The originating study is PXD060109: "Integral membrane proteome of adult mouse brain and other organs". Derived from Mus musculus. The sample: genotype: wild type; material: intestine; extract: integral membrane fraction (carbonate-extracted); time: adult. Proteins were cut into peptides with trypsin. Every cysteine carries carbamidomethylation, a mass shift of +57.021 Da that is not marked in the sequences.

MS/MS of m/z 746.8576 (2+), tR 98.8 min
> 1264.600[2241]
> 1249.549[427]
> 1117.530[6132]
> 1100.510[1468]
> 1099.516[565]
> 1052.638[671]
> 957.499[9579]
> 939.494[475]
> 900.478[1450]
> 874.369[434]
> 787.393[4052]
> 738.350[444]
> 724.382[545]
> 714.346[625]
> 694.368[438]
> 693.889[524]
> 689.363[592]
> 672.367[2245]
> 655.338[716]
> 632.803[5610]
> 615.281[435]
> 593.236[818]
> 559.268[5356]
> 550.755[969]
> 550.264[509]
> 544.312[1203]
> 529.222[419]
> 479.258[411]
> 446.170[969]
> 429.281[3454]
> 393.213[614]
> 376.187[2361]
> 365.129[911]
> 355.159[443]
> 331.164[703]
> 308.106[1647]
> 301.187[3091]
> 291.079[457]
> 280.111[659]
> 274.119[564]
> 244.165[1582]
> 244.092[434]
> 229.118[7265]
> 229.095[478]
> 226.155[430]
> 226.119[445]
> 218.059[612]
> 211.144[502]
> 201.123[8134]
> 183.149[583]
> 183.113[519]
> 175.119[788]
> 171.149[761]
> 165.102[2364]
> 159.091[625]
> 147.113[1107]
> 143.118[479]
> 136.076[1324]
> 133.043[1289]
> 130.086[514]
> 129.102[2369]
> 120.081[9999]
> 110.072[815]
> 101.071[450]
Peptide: DLFCGLDQDKGPK
Reliability: very strong, 99%
PTMs: only the fixed ones
Calculated mass: 1491.7028 Da
Mass error: -1.4 ppm
Share of listed intensity explained: 84%
Bond coverage: 11 of 12
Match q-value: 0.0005
Order taken from the database: D1-L2
Ions assigned: 147.113 (y1), 244.165 (y2), 301.187 (y3), 429.281 (y4), 544.312 (y5), 672.367 (y6), 787.393 (y7), 900.478 (y8), 957.499 (y9), 479.258 (y9(2+)), 1117.530 (y10), 559.268 (y10(2+)), 1264.600 (y11), 632.803 (y11(2+)), 229.118 (b2), 376.187 (b3), 593.236 (b5), 1249.549 (b11), 129.102 (y1-H2O), 130.086 (y1-NH3), 226.155 (y2-H2O), 655.338 (y6-NH3), 939.494 (y9-H2O), 1099.516 (y10-H2O), 1100.510 (y10-NH3), 550.264 (y10-H2O(2+)), 550.755 (y10-NH3(2+)), 201.123 (a2), 738.350 (precursor-NH3(2+)), 218.059 (internal-CG), 244.092 (internal-DQ), 280.111 (internal-FC-CO), 308.106 (internal-FC), 365.129 (internal-FCG), 446.170 (internal-CGLD), 101.071 (imm(Q)), 120.081 (imm(F)), 133.043 (imm(C(cam)))